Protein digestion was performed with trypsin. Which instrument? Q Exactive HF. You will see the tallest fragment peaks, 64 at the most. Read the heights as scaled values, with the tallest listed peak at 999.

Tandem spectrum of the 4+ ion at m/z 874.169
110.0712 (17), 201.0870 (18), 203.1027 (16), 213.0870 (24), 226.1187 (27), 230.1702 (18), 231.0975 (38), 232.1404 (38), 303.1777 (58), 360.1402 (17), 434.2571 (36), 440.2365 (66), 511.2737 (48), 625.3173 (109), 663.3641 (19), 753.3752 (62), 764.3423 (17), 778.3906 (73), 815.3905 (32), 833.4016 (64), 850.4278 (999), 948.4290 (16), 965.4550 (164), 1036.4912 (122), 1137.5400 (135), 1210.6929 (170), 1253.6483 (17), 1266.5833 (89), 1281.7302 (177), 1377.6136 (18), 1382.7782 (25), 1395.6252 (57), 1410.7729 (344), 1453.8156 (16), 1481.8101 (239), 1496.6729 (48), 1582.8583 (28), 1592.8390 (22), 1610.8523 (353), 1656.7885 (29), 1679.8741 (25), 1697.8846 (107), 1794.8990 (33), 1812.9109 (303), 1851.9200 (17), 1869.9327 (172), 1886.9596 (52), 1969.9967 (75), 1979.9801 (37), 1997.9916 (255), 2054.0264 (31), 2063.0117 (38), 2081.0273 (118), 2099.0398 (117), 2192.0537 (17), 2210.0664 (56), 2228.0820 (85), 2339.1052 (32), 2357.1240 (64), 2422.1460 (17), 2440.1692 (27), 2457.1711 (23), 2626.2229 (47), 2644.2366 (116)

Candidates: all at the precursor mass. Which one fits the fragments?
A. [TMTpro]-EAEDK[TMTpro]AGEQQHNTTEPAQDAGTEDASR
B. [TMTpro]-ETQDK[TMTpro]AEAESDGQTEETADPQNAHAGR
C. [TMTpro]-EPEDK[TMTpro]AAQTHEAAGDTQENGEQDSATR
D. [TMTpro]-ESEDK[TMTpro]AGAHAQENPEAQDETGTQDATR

The answer is B, [TMTpro]-ETQDK[TMTpro]AEAESDGQTEETADPQNAHAGR.

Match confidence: 99%
Marked peaks: imm(H) 110.0712, int AE 201.0870, int TE-CO 203.1027, int DP 213.0870, int PQ 226.1187, int TE 231.0975, y2 232.1404, y3 303.1777, int TEE 360.1402, b1 434.2571, y4 440.2365, y5 511.2737, y6 625.3173, b3 663.3641, y7 753.3752, b4 778.3906, y8-NH3 833.4016, y8 850.4278, y9-NH3 948.4290, y9 965.4550, y10 1036.4912, y11 1137.5400, b5 1210.6929, y12 1266.5833, b6 1281.7302, y13-H2O 1377.6136, a7 1382.7782, y13 1395.6252, b7 1410.7729, a8 1453.8156, b8 1481.8101, y14 1496.6729, a9 1582.8583, b9-H2O 1592.8390, b9 1610.8523, b10-H2O 1679.8741, b10 1697.8846, b11-H2O 1794.8990, b11 1812.9109, b12-H2O 1851.9200, b12 1869.9327, a13 1969.9967, b13-H2O 1979.9801, b13 1997.9916, b14-H2O 2081.0273, b14 2099.0398, b15-H2O 2210.0664, b15 2228.0820, b16-H2O 2339.1052, b16 2357.1240, b17-H2O 2440.1692, b19-H2O 2626.2229, b19 2644.2366